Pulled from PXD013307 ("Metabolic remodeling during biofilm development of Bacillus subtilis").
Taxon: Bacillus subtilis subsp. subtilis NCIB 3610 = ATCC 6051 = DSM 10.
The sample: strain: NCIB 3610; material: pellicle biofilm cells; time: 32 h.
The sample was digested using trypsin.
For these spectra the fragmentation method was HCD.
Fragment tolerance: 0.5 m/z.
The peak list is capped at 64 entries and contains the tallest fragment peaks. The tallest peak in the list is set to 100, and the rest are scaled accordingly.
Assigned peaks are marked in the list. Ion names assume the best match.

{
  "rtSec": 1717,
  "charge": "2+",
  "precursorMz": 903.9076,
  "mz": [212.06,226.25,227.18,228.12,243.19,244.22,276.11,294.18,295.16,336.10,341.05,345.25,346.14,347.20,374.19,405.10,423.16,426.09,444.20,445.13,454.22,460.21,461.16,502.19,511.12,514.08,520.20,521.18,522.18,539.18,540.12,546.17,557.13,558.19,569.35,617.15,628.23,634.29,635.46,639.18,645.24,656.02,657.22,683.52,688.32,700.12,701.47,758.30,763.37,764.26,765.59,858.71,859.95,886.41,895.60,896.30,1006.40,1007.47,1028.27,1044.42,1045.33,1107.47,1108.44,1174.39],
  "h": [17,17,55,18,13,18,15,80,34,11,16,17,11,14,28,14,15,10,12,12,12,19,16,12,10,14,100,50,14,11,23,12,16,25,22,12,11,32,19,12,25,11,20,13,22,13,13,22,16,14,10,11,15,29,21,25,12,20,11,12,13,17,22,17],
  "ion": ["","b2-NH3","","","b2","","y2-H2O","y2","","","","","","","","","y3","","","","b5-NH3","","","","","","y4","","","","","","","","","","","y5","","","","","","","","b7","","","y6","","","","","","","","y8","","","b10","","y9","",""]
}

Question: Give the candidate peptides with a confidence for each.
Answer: KNGGNNDTGWENPEFK
ID confidence: 0.99

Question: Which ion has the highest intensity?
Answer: Peak m/z 520.20 -> y4: the last 4 residues (PEFK), charge 1+.

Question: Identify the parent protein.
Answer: Oligopeptide-binding protein OppA (oppA, P24141), residues 463 to 478.

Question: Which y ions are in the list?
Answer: y2, y3, y4, y5, y6, y8 and y9.

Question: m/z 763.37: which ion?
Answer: Ion y6 is the peak at m/z 763.37: the last 6 residues (ENPEFK), charge 1+.